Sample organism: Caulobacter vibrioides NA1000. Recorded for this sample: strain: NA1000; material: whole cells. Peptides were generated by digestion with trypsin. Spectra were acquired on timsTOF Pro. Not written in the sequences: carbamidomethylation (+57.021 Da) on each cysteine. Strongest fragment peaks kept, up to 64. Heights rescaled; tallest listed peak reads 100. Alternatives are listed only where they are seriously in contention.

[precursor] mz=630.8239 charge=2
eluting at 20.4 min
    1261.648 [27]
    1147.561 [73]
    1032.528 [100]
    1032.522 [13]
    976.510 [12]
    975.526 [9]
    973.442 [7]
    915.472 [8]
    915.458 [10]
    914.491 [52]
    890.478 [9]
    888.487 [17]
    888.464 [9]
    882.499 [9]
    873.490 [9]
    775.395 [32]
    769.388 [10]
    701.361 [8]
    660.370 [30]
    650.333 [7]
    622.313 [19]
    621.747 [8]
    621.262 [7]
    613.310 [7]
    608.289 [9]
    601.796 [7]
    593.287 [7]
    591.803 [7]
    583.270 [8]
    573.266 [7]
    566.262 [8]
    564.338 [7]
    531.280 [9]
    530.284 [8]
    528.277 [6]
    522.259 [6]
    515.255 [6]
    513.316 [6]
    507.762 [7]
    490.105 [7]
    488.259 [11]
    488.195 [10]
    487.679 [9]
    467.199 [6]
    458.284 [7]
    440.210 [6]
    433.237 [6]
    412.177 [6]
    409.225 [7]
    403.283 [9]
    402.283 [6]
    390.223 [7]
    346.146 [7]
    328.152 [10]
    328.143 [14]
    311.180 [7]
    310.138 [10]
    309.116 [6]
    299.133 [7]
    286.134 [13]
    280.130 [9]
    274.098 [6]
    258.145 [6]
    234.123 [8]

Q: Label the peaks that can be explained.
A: y3 +KVR = 402.28 | y5 +EE = 660.37 | y6 +D = 775.40 | y7 +L = 888.49 | y8^2+ +S = 488.26 | y9 +G = 1032.53 | y10 +D = 1147.56 | y4-H2O = 513.32 | y9-H2O^2+ = 507.76 | b6-H2O = 583.27 | a3 = 258.15 | p-NH3^2+ = 622.31

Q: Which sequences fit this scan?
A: LDGSLDEEKVR (secure, 99%)

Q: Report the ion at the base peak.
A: At m/z 1032.528 the ion is y9, which denotes the last 9 residues (GSLDEEKVR), charge 1+.

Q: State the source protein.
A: Uncharacterized protein (CCNA_01084, A0A0H3C8L3), residues 366 to 376.

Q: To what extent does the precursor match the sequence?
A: The calculated m/z is 630.8251, so the error is -2.0 ppm.